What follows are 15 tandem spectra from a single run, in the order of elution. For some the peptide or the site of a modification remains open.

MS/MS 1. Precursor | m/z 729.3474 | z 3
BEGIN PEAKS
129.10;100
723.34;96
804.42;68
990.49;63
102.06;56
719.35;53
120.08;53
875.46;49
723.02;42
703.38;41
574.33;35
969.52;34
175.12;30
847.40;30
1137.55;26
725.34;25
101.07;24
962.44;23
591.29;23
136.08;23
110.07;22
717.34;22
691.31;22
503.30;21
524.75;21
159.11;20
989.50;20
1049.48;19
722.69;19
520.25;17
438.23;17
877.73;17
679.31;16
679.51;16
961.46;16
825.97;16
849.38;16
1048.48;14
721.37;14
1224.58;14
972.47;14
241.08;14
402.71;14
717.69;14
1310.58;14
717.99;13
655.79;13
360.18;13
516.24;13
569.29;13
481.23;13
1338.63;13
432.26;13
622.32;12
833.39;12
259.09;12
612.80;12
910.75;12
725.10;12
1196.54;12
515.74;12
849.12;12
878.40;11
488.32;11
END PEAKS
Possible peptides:
  YRAEAQQNSFN(+0.98)ATEAAKER picked at isotope +1 (probable)
Order not shown by the fragments: Y1-E4, K17-E18
Ions assigned: 723.34 is precursor-NH3+++, 804.42 is y7+, 990.49 is y9+, 102.06 is imm E, 719.35 is b6+, 120.08 is imm F, 875.46 is y8+, 723.02 is precursor-H2O+++, 703.38 is y6+, 574.33 is y5+, 175.12 is y1+, 847.40 is b7+, 1137.55 is y10+, 725.34 is y13-NH3++, 101.07 is imm Q, 591.29 is b5+, 136.08 is imm Y, 691.31 is b12++, 503.30 is y4+, 524.75 is b9++, 1049.48 is b9+ 13C, 520.25 is b4+, 438.23 is y8++, 961.46 is b8+, 1048.48 is b9+, 1224.58 is y11+, 972.47 is y9-H2O+, 402.71 is y7++, 1310.58 is b11+, 655.79 is b11++, 360.18 is b6++, 516.24 is b9-NH3++, 569.29 is y10++, 481.23 is b8++, 1338.63 is y12+, 432.26 is y3+, 833.39 is y15++, 612.80 is y11++, 515.74 is b9-H2O++

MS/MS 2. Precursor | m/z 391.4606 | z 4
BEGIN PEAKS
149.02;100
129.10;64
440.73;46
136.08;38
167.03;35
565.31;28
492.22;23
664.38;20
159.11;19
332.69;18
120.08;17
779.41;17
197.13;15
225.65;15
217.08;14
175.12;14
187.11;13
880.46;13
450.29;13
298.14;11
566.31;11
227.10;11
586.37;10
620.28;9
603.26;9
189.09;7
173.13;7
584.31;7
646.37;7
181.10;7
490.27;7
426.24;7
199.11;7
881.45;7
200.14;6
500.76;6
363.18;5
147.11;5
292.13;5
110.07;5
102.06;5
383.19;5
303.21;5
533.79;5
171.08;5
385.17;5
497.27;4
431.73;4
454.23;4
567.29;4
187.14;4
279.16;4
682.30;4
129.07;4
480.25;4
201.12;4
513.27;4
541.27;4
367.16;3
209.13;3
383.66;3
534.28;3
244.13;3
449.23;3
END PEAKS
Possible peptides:
  AKPEASVTDVDFKR (secure)
Specificity: one end was not made by the enzyme
Order not shown by the fragments: A1-K2, P3-E4
Ions assigned: 440.73 is y7++, 565.31 is y4+, 664.38 is y5+, 332.69 is y5++, 120.08 is imm F, 779.41 is y6+, 225.65 is y3++, 175.12 is y1+, 880.46 is y7+, 450.29 is y3+, 298.14 is PEA internal, 584.31 is b6+, 646.37 is y5-H2O+, 490.27 is y8++, 426.24 is b4+, 881.45 is b9-H2O+, 200.14 is b2+, 102.06 is imm E, 303.21 is y2+, 533.79 is y9++, 497.27 is b5+, 431.73 is y7-H2O++, 480.25 is b5-NH3+

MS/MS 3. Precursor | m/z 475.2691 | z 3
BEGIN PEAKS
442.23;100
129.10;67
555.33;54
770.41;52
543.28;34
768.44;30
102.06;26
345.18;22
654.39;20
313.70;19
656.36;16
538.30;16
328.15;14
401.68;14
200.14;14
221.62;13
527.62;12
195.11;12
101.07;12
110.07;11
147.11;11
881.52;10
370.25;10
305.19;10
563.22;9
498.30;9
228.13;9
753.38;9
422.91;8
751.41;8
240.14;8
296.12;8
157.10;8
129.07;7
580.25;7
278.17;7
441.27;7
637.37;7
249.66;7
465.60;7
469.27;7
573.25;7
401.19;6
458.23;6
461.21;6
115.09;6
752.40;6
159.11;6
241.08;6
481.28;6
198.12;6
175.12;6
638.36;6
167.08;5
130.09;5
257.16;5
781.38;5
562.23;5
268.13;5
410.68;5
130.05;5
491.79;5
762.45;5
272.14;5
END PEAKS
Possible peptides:
  LQ(+0.98)AQTLSSRKYK (outside chance)
  LQAQ(+0.98)TLSSRKYK (outside chance)
The site of the modification is ambiguous.
Ions assigned (best match): 442.23 is b4+, 129.10 is y1-H2O+, 543.28 is b5+, 768.44 is y6+, 656.36 is b6+, 101.07 is imm Q, 147.11 is y1+, 881.52 is y7+, 751.41 is y6-NH3+, 441.27 is y7++, 130.09 is y1-NH3+, 491.79 is y8++

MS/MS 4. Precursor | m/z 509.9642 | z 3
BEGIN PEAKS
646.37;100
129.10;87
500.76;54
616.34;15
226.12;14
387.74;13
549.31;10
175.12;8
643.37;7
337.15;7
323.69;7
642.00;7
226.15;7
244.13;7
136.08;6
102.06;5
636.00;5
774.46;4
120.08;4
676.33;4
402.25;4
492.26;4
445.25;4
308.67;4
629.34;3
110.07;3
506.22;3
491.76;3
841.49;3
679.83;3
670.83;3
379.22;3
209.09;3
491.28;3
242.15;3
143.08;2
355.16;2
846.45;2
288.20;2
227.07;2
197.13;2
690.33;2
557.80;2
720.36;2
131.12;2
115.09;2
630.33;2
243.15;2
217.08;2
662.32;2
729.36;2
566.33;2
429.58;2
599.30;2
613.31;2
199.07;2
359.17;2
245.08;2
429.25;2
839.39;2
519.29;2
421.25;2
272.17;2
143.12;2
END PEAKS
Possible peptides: unassigned

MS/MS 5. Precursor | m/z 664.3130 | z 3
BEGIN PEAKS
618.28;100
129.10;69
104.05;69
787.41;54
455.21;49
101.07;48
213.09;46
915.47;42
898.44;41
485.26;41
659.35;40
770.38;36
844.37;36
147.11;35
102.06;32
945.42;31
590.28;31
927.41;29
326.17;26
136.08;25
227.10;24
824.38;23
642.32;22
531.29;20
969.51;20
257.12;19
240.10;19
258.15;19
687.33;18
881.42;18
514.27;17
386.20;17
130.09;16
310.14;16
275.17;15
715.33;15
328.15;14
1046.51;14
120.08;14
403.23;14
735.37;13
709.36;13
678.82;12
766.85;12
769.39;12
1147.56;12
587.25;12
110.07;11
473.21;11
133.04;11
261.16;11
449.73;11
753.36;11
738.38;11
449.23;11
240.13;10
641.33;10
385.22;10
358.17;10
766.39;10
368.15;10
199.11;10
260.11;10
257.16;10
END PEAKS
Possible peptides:
  PDIEYPETMQQQQQQK (secure)
Specificity: one end was not made by the enzyme
Order not shown by the fragments: P1-D2
Ions assigned: 618.28 is b5+, 129.10 is y1-H2O+, 104.05 is imm M, 787.41 is y6+, 455.21 is b4+, 101.07 is imm Q, 213.09 is b2+, 915.47 is y7+, 898.44 is y7-NH3+, 659.35 is y5+, 770.38 is y6-NH3+, 844.37 is b7+, 147.11 is y1+, 102.06 is imm E, 945.42 is b8+, 590.28 is a5+, 927.41 is b8-H2O+, 326.17 is b3+, 136.08 is imm Y, 227.10 is PE internal, 824.38 is y13-H2O++, 642.32 is y5-NH3+, 531.29 is y4+, 257.12 is QQ internal, 258.15 is y2-NH3+, 687.33 is y11++, 881.42 is y14-NH3++, 514.27 is y4-NH3+, 386.20 is y3-NH3+, 130.09 is y1-NH3+, 310.14 is PET-H2O internal, 275.17 is y2+, 715.33 is b6+, 328.15 is PET internal, 1046.51 is y8+, 403.23 is y3+, 678.82 is y11-NH3++, 1147.56 is y9+, 587.25 is PETMQ internal, 199.11 is PE-CO internal, 260.11 is MQ internal, 257.16 is y2-H2O+

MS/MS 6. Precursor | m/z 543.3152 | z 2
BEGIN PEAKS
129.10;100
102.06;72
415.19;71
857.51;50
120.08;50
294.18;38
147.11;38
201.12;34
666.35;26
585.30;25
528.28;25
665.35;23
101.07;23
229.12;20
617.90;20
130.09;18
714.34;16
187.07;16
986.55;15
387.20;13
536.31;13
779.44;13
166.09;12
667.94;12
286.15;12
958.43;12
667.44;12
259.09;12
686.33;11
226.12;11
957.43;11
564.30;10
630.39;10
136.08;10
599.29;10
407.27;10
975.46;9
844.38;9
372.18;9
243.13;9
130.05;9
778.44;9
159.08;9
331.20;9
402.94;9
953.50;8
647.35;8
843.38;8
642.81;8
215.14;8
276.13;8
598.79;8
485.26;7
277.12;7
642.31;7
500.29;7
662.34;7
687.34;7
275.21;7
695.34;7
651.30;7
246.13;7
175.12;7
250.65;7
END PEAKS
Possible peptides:
  VEGGLSVISPK (secure)
Specificity: one end was not made by the enzyme
Order not shown by the fragments: G3-I8, S9-P10
Ions assigned: 129.10 is y1-H2O+, 102.06 is imm E, 857.51 is y9+, 147.11 is y1+, 201.12 is a2+, 229.12 is b2+, 130.09 is y1-NH3+, 986.55 is y10+, 331.20 is y3+

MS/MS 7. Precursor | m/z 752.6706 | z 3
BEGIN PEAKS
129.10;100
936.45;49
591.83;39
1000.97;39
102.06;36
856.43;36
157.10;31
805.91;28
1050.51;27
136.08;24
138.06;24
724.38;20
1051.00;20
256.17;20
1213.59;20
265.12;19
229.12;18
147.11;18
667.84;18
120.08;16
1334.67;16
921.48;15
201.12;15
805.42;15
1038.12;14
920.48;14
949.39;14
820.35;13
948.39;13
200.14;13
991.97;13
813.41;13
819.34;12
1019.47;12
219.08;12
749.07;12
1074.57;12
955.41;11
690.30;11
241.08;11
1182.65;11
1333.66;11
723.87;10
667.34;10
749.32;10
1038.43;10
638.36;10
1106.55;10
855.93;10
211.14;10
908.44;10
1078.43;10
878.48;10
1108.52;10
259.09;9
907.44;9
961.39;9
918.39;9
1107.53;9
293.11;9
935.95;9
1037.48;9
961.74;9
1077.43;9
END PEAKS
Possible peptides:
  AM(+15.99)ETGKEGQ(+0.98)EAAESWTEWAK (uncertain)
  AM(+15.99)ETGKEGQEAAESWTEWAK picked at isotope +1 (outside chance)
The 1 Da shift has two readings: isotope or deamidation.
Ions assigned (best match): 129.10 is y1-H2O+, 102.06 is imm E, 147.11 is y1+, 201.12 is y2-NH3+, 949.39 is b9+, 820.35 is b8+, 200.14 is y2-H2O+, 1019.47 is y18++, 219.08 is b2+, 908.44 is y7+ 13C, 1078.43 is b10+, 907.44 is y7+, 1107.53 is y9+

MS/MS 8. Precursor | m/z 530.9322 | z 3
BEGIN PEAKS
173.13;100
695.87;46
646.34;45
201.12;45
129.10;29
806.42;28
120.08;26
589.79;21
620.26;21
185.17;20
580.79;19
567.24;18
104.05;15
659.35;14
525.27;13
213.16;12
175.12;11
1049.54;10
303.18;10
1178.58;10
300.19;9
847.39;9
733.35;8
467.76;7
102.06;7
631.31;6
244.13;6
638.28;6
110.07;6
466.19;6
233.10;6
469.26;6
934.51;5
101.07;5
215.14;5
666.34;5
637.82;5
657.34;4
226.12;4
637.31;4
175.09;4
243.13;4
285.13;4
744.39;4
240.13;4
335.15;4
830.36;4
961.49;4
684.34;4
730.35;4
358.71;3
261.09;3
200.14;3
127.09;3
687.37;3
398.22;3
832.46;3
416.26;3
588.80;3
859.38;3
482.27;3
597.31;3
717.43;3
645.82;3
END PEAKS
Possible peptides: no reliable match

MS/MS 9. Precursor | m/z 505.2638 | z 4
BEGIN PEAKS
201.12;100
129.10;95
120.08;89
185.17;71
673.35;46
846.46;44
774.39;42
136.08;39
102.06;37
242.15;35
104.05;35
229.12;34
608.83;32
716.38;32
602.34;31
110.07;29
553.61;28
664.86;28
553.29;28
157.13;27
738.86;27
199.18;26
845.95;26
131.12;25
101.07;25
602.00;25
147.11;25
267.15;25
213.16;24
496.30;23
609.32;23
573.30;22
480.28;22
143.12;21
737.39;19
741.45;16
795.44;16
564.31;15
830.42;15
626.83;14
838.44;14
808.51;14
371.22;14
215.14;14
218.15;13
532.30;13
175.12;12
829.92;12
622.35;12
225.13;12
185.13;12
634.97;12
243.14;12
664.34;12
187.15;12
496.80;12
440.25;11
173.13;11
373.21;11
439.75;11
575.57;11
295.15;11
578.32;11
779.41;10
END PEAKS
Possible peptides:
  DLIQAMEAADVKNRWEK picked at isotope +1 (secure)
Order not shown by the fragments: D1-L2, I3-Q4, A9-D10, V11-E16
Ions assigned: 201.12 is a2+, 129.10 is y1-H2O+, 673.35 is y11++, 774.39 is y13++, 102.06 is imm E, 104.05 is imm M, 229.12 is b2+, 608.83 is y10++, 738.86 is y12++, 101.07 is imm Q, 147.11 is y1+, 573.30 is y9++, 480.28 is y7++, 564.31 is y9-H2O++, 664.34 is y11-H2O++

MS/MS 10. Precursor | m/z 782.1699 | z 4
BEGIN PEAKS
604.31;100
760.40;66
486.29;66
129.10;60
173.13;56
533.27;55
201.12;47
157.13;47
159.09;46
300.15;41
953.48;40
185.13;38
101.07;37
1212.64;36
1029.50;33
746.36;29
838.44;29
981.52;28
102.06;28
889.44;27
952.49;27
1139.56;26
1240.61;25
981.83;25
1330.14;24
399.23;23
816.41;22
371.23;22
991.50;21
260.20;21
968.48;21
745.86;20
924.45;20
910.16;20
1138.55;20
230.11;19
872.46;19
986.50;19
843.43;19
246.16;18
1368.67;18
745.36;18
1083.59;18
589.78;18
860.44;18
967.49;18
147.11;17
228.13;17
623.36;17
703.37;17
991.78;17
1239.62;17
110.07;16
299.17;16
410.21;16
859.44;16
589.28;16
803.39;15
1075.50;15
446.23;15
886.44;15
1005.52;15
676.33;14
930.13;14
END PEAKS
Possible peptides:
  LADVLTGATAKLPADKAATLQDAEGVASAEAR picked at isotope +1 (uncertain)
  LADVLTGATAKLPADKAATLQ(+0.98)DAEGVASAEAR (outside chance)
The 1 Da shift has two readings: isotope or deamidation.
Ions assigned (best match): 604.31 is y6+, 760.40 is y8+, 533.27 is y5+, 157.13 is a2+, 300.15 is b3+, 185.13 is b2+, 101.07 is imm Q, 102.06 is imm E, 889.44 is y9+, 399.23 is b4+, 371.23 is a4+, 230.11 is TGA internal, 246.16 is y2+, 228.13 is GVA internal, 703.37 is y7+, 1075.50 is y11+, 446.23 is y4+

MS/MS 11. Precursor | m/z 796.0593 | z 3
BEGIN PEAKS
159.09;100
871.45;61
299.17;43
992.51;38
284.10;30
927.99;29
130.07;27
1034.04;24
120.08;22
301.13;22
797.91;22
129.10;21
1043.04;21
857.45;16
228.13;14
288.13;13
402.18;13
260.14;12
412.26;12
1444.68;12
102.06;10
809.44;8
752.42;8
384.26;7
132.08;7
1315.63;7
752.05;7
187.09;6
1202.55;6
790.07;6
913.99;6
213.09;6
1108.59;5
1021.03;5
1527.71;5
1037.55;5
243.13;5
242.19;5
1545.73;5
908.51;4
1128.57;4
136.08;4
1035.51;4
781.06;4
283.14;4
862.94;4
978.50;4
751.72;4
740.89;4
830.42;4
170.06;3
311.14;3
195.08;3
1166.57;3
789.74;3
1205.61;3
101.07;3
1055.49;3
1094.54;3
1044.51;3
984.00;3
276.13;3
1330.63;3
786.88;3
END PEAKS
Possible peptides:
  FQKPGEMEAQMAEVGTEYVLK picked at isotope +1 (probable)
Order not shown by the fragments: F1-Q2, K3-M11, T16-K21
Ions assigned: 120.08 is imm F, 129.10 is y1-H2O+, 102.06 is imm E, 809.44 is y7+, 752.42 is y6+, 1108.59 is y10+, 1037.55 is y9+, 242.19 is y2-H2O+, 908.51 is y8+, 136.08 is imm Y, 101.07 is imm Q, 276.13 is b2+

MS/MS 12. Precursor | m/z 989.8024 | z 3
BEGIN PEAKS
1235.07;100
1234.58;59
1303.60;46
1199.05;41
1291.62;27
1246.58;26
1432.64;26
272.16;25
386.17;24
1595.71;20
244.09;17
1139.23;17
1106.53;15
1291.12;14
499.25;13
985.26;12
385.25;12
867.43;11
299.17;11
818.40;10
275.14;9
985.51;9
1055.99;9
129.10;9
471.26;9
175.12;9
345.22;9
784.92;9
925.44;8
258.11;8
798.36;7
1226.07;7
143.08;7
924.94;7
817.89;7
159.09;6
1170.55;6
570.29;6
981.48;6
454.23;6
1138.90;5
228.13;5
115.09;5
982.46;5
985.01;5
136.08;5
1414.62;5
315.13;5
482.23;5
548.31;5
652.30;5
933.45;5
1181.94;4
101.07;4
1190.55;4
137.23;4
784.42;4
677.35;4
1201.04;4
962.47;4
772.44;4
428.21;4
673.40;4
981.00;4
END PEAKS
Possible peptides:
  AADQIAGQTFN(+0.98)DVGRFDEEEGVVNVER picked at isotope +1 (probable)
Order not shown by the fragments: G14-E20, G21-E26
Ions assigned: 1235.07 is y22++ 13C, 1234.58 is y22++, 1199.05 is y21++, 1291.62 is y23++ 13C, 386.17 is b4+, 1106.53 is y19++, 1291.12 is y23++, 499.25 is b5+, 867.43 is y15++, 818.40 is y14++ 13C, 1055.99 is y18++, 471.26 is a5+, 175.12 is y1+, 925.44 is y16++ 13C, 258.11 is b3+, 1226.07 is y22-NH3++, 143.08 is b2+, 924.94 is y16++, 817.89 is y14++, 1170.55 is y20++, 570.29 is b6+, 115.09 is a2+, 982.46 is y17++, 315.13 is ADQ internal, 482.23 is b5-NH3+, 101.07 is imm Q, 1190.55 is y21-NH3++, 772.44 is y7+, 428.21 is ADQI internal

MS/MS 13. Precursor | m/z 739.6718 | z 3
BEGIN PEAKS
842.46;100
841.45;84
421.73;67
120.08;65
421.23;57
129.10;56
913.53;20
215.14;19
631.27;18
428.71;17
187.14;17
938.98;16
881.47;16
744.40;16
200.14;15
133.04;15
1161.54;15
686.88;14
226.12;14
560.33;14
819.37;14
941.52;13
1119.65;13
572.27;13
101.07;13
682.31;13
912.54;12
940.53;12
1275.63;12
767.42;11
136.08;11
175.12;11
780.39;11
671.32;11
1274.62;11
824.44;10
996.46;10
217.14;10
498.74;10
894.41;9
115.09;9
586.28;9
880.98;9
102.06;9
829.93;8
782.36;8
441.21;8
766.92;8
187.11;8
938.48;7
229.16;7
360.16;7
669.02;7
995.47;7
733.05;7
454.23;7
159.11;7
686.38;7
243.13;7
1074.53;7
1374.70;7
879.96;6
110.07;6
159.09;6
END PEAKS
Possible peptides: no confident match

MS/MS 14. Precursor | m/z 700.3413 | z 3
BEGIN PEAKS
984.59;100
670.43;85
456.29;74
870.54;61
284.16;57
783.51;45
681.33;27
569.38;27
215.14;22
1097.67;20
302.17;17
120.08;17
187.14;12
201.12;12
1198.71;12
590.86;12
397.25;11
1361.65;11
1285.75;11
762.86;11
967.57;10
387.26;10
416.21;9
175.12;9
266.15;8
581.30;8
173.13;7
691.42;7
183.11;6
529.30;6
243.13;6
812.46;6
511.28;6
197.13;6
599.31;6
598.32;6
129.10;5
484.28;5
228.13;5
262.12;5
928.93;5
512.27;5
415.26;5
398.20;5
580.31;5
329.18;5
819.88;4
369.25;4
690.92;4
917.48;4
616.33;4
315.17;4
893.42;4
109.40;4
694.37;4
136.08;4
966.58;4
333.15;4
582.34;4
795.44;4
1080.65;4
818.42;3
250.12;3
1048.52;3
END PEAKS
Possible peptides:
  ELAFNYPSEMVN(-17.03)GVFDRK (outside chance)
Ions assigned: 681.33 is y12++, 215.14 is a2+, 120.08 is imm F, 1361.65 is y12+, 762.86 is y13++, 243.13 is b2+, 129.10 is y1-H2O+, 928.93 is y16++, 819.88 is y14++, 917.48 is y8+, 893.42 is y15++, 136.08 is imm Y, 818.42 is y7+, 1048.52 is y9+

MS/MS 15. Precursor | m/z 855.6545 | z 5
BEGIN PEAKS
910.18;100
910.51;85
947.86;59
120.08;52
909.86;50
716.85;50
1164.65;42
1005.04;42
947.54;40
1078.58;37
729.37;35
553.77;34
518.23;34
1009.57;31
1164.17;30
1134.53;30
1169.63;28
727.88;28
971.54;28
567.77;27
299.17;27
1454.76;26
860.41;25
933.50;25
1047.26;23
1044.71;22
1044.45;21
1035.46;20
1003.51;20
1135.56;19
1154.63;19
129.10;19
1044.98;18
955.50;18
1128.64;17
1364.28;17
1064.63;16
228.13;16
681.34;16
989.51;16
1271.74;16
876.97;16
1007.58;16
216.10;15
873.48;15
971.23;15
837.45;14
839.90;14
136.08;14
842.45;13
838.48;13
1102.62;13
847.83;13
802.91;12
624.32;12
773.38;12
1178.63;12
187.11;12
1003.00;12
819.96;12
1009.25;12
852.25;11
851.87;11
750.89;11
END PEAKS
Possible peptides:
  LFEITPEKNPQLRDLDVFLSVVDMNEGALFLPHFNSK picked at isotope +1 (probable)
Order not shown by the fragments: L1-P10, Q11-D16, M24-A28, P32-K37
Ions assigned: 120.08 is imm F, 1005.04 is b17++, 1078.58 is b18++, 729.37 is y6+, 1169.63 is b10+, 860.41 is y15++, 129.10 is y1-H2O+, 955.50 is b16++, 989.51 is y8+, 842.45 is y7+, 1102.62 is y9+, 802.91 is y14++, 1178.63 is b20++, 1003.00 is y18++

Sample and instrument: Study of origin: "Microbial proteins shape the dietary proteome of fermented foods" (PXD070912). Metaproteomic survey of 17 fermented foods, each analysed in triplicate, to measure how much microbial protein contributes to the food proteome. This subset holds three tempeh runs. Sample details: material: tempeh; extract: SDS lysate, S-Trap tryptic peptides. Protease: trypsin. Run on Orbitrap Exploris 480, fragmented with HCD.